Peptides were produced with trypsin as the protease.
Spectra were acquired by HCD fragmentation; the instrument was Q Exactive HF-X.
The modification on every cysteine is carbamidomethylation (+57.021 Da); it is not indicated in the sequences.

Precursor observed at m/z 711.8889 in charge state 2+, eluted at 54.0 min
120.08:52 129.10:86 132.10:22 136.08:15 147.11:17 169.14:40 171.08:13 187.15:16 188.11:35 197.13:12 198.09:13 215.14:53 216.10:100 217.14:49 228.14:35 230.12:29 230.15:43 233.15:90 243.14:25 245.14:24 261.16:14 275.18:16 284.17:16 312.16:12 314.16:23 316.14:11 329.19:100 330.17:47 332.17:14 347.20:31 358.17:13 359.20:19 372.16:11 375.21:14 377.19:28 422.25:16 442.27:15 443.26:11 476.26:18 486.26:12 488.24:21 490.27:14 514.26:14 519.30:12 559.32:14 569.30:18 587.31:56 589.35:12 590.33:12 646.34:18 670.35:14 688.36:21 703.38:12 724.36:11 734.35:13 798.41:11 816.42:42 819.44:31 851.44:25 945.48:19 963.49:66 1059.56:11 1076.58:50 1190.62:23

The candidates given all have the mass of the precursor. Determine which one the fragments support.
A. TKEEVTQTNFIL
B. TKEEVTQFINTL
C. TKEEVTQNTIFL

B
b and y ions matched: 7 for A, 12 for B and 7 for C.

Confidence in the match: almost certain
Fragment ions: y1+ (132.10); y2+ (233.15); y3+ (347.20); b2+ (230.15); b3+ (359.20); b4+ (488.24); b5+ (587.31); b6+ (688.36); b7+ (816.42); b8+ (963.49); b9+ (1076.58); b10+ (1190.62); b11++ (646.34); y2-H2O+ (215.14); y3-H2O+ (329.19); y3-NH3+ (330.17); y4-H2O+ (442.27); y4-NH3+ (443.26); y7-NH3+ (819.44); b5-H2O+ (569.30); b6-H2O+ (670.35); b7-H2O+ (798.41); b8-H2O+ (945.48); b9-NH3+ (1059.56); a5+ (559.32); NT-CO internal (188.11); NT-H2O internal (198.09); NT internal (216.10); IN internal (228.14); TQ internal (230.12); FI internal (261.16); EEV internal (358.17); FIN internal (375.21); TQF internal (377.19); VTQF internal (476.26); KEEV internal (486.26); TQFI internal (490.27); Imm-F (120.08)